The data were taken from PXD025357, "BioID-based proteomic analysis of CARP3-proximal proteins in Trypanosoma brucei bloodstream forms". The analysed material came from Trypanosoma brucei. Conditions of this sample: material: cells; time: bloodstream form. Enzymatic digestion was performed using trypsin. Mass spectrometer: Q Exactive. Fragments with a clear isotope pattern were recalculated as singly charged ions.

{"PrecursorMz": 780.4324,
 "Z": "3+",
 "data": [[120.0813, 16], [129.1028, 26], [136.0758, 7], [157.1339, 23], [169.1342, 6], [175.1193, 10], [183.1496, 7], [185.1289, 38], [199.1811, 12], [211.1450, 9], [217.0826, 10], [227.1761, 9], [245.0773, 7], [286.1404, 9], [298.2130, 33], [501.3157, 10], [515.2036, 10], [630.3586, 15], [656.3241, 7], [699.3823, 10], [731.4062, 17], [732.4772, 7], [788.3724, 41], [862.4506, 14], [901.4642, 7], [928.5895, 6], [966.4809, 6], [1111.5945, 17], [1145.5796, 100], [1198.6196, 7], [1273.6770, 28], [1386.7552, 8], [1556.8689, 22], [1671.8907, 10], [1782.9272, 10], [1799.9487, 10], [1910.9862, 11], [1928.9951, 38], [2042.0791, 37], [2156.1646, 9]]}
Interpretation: ALLLEQDGIIKPWMGGEISLR - firm, 99%
Modified residues: none
Molecular formula: C106H175N27O30S
Monoisotopic mass: 2338.2719 Da
Precursor error: +1.5 ppm
Cleavages seen: 12 of 20
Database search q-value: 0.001
Source protein: Bifunctional ligase/repressor BirA (birA, P06709)
Residues: 297-317
Taxon: Escherichia coli
Termini: one end was not made by the enzyme
Order not fixed by the main ion series: A1-L2, G8-I9, P12-W13, G15-L20
Fragment assignments: 157.13 = a2 | 175.12 = y1 | 185.13 = b2 | 199.18 = LL-CO internal | 227.18 = LL internal | 286.14 = DGI internal | 298.21 = b3 | 731.41 = y7 | 862.45 = y8 | 1145.58 = y10 | 1273.68 = y11 | 1386.76 = y12 | 1556.87 = y14 | 1671.89 = y15 | 1782.93 = y16-NH3 | 1799.95 = y16 | 1910.99 = y17-H2O | 1929.00 = y17 | 2042.08 = y18